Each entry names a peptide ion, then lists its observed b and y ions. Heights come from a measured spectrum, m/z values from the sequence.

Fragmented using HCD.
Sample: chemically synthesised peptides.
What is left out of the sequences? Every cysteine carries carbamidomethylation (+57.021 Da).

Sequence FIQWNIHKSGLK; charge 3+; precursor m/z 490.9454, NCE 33
• mz[669.404]=100 <y6>
• mz[147.113]=64 <y1>
• mz[541.809]=63 <y9^2>
• mz[404.250]=60 <y4>
• mz[896.531]=56 <y8>
• mz[532.345]=56 <y5>
• mz[605.838]=38 <y10^2>
• mz[260.197]=31 <y2>
• mz[1082.611]=29 <y9>
• mz[261.160]=28 <b2>
• mz[448.769]=26 <y8^2>
• mz[782.488]=24 <y7>
• mz[317.218]=20 <y3>
• mz[335.206]=20 <y6^2>
• mz[391.748]=8 <y7^2>
• mz[389.218]=7 <b3>

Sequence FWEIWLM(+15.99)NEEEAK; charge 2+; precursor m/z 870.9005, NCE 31
• mz[334.155]=100 <b2>
• mz[463.198]=74 <b3>
• mz[1165.519]=39 <y9>
• mz[979.440]=31 <y8>
• mz[866.356]=25 <y7>
• mz[719.321]=16 <y6>
• mz[1278.604]=14 <y10>
• mz[218.150]=11 <y2>
• mz[1407.646]=11 <y11>
• mz[576.282]=11 <b4>
• mz[476.235]=10 <y4>
• mz[605.278]=9 <y5>
• mz[762.361]=7 <b5>
• mz[147.113]=6 <y1>
• mz[347.193]=5 <y3>
• mz[583.263]=3 <y9^2>
• mz[875.445]=3 <b6>

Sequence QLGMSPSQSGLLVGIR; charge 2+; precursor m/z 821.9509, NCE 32
• mz[1126.658]=100 <y11>
• mz[1213.690]=42 <y12>
• mz[1401.752]=38 <y14>
• mz[345.224]=25 <y3>
• mz[242.150]=25 <b2>
• mz[814.515]=24 <y8>
• mz[563.833]=23 <y11^2>
• mz[299.171]=21 <b3>
• mz[727.482]=14 <y7>
• mz[1029.605]=13 <y10>
• mz[607.349]=12 <y12^2>
• mz[557.377]=11 <y5>
• mz[444.293]=11 <y4>
• mz[942.573]=11 <y9>
• mz[175.119]=11 <y1>
• mz[1344.730]=8 <y13>
• mz[517.244]=6 <b5>
• mz[430.212]=5 <b4>
• mz[670.461]=2 <y6>
• mz[288.203]=2 <y2>
• mz[757.922]=2 <y15^2>
• mz[1199.609]=1 <b12>
• mz[1514.836]=1 <y15>